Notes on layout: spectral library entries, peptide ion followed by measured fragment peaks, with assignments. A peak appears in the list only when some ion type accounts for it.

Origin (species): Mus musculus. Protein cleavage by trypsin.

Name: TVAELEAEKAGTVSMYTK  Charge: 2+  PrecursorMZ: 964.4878
Ion at 1727.863, int. 0.17 (y16)
Ion at 1527.772, int. 0.35 (y14)
Ion at 1414.686, int. 0.75 (y13)
Ion at 1396.674, int. 0.13 (y13-H2O)
Ion at 1285.647, int. 0.93 (y12)
Ion at 1268.607, int. 0.11 (y12-NH3)
Ion at 1214.607, int. 0.62 (y11)
Ion at 1099.566, int. 0.12 (b11)
Ion at 1085.568, int. 0.78 (y10)
Ion at 1042.542, int. 0.32 (b10)
Ion at 957.474, int. 0.95 (y9)
Ion at 955.475, int. 0.26 (parent-H2O++)
Ion at 939.463, int. 0.14 (y9-H2O)
Ion at 886.434, int. 0.69 (y8)
Ion at 868.425, int. 0.15 (y8-H2O)
Ion at 864.428, int. 0.87 (y16++)
Ion at 855.430, int. 0.11 (y16-H2O++)
Ion at 843.404, int. 0.18 (b8)
Ion at 828.906, int. 0.21 (y15++)
Ion at 825.399, int. 0.16 (b8-H2O)
Ion at 764.393, int. 0.33 (y14++)
Ion at 728.372, int. 0.19 (y6)
Ion at 714.370, int. 0.16 (b7)
Ion at 696.356, int. 0.24 (b7-H2O)
Ion at 684.855, int. 0.11 (b14-H2O++)
Ion at 643.325, int. 0.22 (b6)
Ion at 629.295, int. 0.50 (y5)
Ion at 625.321, int. 0.22 (b6-H2O)
Ion at 542.268, int. 0.29 (y4)
Ion at 514.287, int. 0.23 (b5)
Ion at 496.276, int. 0.28 (b5-H2O)
Ion at 486.292, int. 0.16 (a5)
Ion at 443.216, int. 0.22 (int. AELE)
Ion at 413.241, int. 0.11 (int. VAEL)
Ion at 411.222, int. 0.63 (y3)
Ion at 401.203, int. 0.82 (b4)
Ion at 383.194, int. 0.26 (b4-H2O)
Ion at 373.208, int. 0.15 (a4)
Ion at 314.171, int. 0.49 (int. AEL)
Ion at 272.160, int. 0.47 (b3)
Ion at 248.161, int. 0.76 (y2)
Ion at 243.133, int. 0.18 (int. EL)
Ion at 201.123, int. 0.96 (b2)
Ion at 201.088, int. 0.40 (int. AE)
Ion at 173.128, int. 1.00 (a2)
Ion at 173.092, int. 0.11 (int. AE-CO)
Ion at 147.113, int. 0.38 (y1)
Ion at 136.076, int. 0.30 (immonium Y)
Ion at 130.086, int. 0.17 (y1-NH3)
Ion at 129.102, int. 0.46 (y1-H2O)
Conf.: 99%

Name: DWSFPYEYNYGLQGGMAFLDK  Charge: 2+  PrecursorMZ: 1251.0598
Ion at 1966.910, int. 0.27 (y17 isotope)
Ion at 1965.918, int. 0.15 (y17)
Ion at 1705.787, int. 0.12 (y15)
Ion at 1576.748, int. 0.25 (y14)
Ion at 1413.683, int. 0.30 (y13)
Ion at 1299.641, int. 0.36 (y12)
Ion at 1136.576, int. 0.73 (y11)
Ion at 1079.559, int. 0.15 (y10)
Ion at 983.455, int. 0.19 (y17++)
Ion at 966.470, int. 0.28 (y9)
Ion at 949.445, int. 0.26 (y9-NH3)
Ion at 838.412, int. 0.69 (y8)
Ion at 830.331, int. 0.14 (int. PYEYNY)
Ion at 781.392, int. 0.18 (y7)
Ion at 724.376, int. 0.11 (y6)
Ion at 667.274, int. 0.17 (int. PYEYN)
Ion at 593.331, int. 0.32 (y5)
Ion at 553.228, int. 0.24 (int. PYEY)
Ion at 537.232, int. 0.10 (int. FPYE)
Ion at 522.293, int. 0.40 (y4)
Ion at 518.201, int. 0.17 (b4-H2O)
Ion at 390.166, int. 0.70 (int. PYE)
Ion at 389.145, int. 0.51 (b3)
Ion at 375.224, int. 0.33 (y3)
Ion at 371.135, int. 1.00 (b3-H2O)
Ion at 293.113, int. 0.10 (int. YE)
Ion at 284.102, int. 0.19 (b2-H2O)
Ion at 274.119, int. 0.44 (a2)
Ion at 262.140, int. 0.36 (y2)
Ion at 261.123, int. 0.45 (int. PY)
Ion at 233.128, int. 0.43 (int. PY-CO)
Ion at 159.091, int. 0.14 (immonium W)
Ion at 147.113, int. 0.24 (y1)
Ion at 136.076, int. 0.23 (immonium Y)
Ion at 130.086, int. 0.11 (y1-NH3)
Ion at 129.102, int. 0.18 (y1-H2O)
Ion at 120.081, int. 0.35 (immonium F)
Conf.: 99%

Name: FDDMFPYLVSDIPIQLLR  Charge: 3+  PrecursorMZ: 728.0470
Ion at 1153.701, int. 0.06 (y10)
Ion at 1054.626, int. 0.18 (y9)
Ion at 967.587, int. 0.06 (y8)
Ion at 916.346, int. 0.06 (b7)
Ion at 852.565, int. 0.09 (y7)
Ion at 739.482, int. 0.59 (y6)
Ion at 675.336, int. 0.09 (int. PYLVSD)
Ion at 656.240, int. 0.05 (b5)
Ion at 642.430, int. 0.05 (y5)
Ion at 529.348, int. 0.07 (y4)
Ion at 378.128, int. 0.07 (b3)
Ion at 374.207, int. 0.06 (int. PYL)
Ion at 370.243, int. 0.10 (y6++)
Ion at 175.119, int. 0.06 (y1)
Ion at 136.076, int. 0.17 (immonium Y)
Ion at 120.081, int. 1.00 (immonium F)
Conf.: 99%

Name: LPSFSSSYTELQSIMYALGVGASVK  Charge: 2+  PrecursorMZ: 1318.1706
Ion at 1665.883, int. 0.15 (y16)
Ion at 1536.838, int. 0.25 (y15)
Ion at 1423.744, int. 0.36 (y14)
Ion at 1409.670, int. 0.16 (b13-H2O)
Ion at 1407.740, int. 0.11 (y14-NH3 isotope)
Ion at 1406.732, int. 0.09 (y14-NH3)
Ion at 1340.647, int. 0.09 (b12)
Ion at 1295.701, int. 0.54 (y13)
Ion at 1212.572, int. 0.16 (b11)
Ion at 1208.668, int. 0.19 (y12)
Ion at 1099.481, int. 0.25 (b10)
Ion at 1095.586, int. 0.54 (y11)
Ion at 1081.481, int. 0.14 (b10-H2O)
Ion at 964.542, int. 0.39 (y10)
Ion at 801.485, int. 0.52 (y9)
Ion at 730.444, int. 0.51 (y8)
Ion at 617.361, int. 1.00 (y7)
Ion at 560.340, int. 0.19 (y6)
Ion at 514.266, int. 0.12 (b5-H2O)
Ion at 461.271, int. 0.89 (y5)
Ion at 445.243, int. 0.10 (b4)
Ion at 427.234, int. 0.14 (b4-H2O)
Ion at 419.191, int. 0.23 (int. PSFS)
Ion at 417.249, int. 0.14 (a4)
Ion at 404.249, int. 0.13 (y4)
Ion at 333.214, int. 0.26 (y3)
Ion at 332.160, int. 0.11 (int. PSF)
Ion at 314.152, int. 0.15 (int. PSF-H2O)
Ion at 298.175, int. 0.21 (b3)
Ion at 280.165, int. 0.16 (b3-H2O)
Ion at 246.182, int. 0.11 (y2)
Ion at 211.144, int. 0.18 (b2)
Ion at 185.092, int. 0.19 (int. PS)
Ion at 183.149, int. 0.18 (a2)
Ion at 147.113, int. 0.13 (y1)
Ion at 136.075, int. 0.14 (immonium Y)
Ion at 129.102, int. 0.12 (y1-H2O)
Ion at 120.081, int. 0.14 (immonium F)
Conf.: 99%